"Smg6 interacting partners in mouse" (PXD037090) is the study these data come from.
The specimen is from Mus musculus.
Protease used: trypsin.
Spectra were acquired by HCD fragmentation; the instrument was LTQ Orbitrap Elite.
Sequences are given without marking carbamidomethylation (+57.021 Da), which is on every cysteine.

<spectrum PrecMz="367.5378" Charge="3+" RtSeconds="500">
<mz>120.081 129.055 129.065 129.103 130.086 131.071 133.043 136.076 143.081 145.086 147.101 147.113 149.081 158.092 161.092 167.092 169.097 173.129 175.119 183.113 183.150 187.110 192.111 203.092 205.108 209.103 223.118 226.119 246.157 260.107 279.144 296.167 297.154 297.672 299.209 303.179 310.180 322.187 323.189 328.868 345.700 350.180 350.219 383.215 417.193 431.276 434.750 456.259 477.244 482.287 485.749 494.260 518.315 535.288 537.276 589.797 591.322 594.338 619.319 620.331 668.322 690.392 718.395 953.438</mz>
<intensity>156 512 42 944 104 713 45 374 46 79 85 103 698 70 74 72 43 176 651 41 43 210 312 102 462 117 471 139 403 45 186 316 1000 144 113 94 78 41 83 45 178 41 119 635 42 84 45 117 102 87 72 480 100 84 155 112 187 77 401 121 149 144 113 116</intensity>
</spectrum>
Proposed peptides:
1. LGREYVHAR [firm]
Modifications: none
Elemental formula: C48H77N17O13
Precursor error: +2.6 ppm
Intensity explained: 31%
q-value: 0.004
Source protein: Bcl-2-related ovarian killer protein (Bok, O35425)
Location: 34-42
Measured neutral mass: 1099.592 Da
Order taken from the database: G2-E4
Ion assignments: imm. Y 136.076, y1-NH3 158.092, y1 175.119, y3 2+ 192.111, y2 246.157, y3 383.215, b4 456.259, y4 482.287, y8-NH3 2+ 485.749, y8 2+ 494.260, a5 591.322, b5 619.319, a6 690.392, b6 718.395